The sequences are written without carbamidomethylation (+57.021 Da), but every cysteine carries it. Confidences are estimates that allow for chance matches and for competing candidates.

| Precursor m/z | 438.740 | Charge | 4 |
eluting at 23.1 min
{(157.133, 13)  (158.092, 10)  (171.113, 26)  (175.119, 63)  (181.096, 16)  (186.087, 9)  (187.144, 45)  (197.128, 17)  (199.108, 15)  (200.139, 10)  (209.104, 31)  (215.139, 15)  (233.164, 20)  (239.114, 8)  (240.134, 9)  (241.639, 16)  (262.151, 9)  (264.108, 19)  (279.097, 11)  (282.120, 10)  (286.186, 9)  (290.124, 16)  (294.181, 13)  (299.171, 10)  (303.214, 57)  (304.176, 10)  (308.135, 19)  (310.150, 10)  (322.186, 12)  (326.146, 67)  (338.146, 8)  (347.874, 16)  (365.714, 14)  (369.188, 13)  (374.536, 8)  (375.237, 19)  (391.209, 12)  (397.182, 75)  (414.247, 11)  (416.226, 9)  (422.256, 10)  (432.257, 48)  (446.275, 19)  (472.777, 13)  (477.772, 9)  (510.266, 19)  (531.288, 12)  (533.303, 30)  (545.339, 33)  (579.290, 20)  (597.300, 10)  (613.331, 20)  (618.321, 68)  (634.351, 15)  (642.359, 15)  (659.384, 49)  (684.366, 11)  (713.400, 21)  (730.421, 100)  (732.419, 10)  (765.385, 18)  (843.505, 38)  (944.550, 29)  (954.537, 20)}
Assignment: STHAISNPTLANIEKR, probability 0.99
Formula: C74H126N24O25
Explained intensity: 70%
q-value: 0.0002
Species: Madurella mycetomatis
Cleavage: one end was not made by the enzyme
Residues the ladder does not order: S1-H3
Marked peaks: 158.09 is y1-NH3; 171.11 is int PT-CO; 175.12 is y1; 181.10 is int PT-H2O; 186.09 is int AN; 187.14 is int TL-CO; 197.13 is int TL-H2O; 199.11 is int PT; 209.10 is int HA; 215.14 is int TL; 239.11 is int TH; 286.19 is y2-NH3; 299.17 is int LAN; 303.21 is y2; 308.14 is b3-H2O; 310.15 is int THA; 322.19 is int HAI; 326.15 is b3; 347.87 is y9³⁺; 365.71 is y6²⁺; 369.19 is a4; 397.18 is b4; 414.25 is y3-H2O; 422.26 is y7²⁺; 432.26 is y3; 472.78 is y8²⁺; 510.27 is b5; 545.34 is y4; 579.29 is b6-H2O; 597.30 is b6; 613.33 is y11-NH3²⁺; 642.36 is y5-NH3; 659.38 is y5; 713.40 is y6-NH3; 730.42 is y6; 843.51 is y7; 944.55 is y8

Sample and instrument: The specimen is from Madurella mycetomatis. Conditions of this sample: strain: MM55; material: mycelia; treatment: iron limitation; time: 7 days; medium: iron-deplete yeast nitrogen base with glucose and glutamine, pH 6.5; extract: SDS lysate, FASP tryptic digest. Proteolytic enzyme: trypsin. Fragmentation was carried out by HCD, with Q Exactive as the instrument.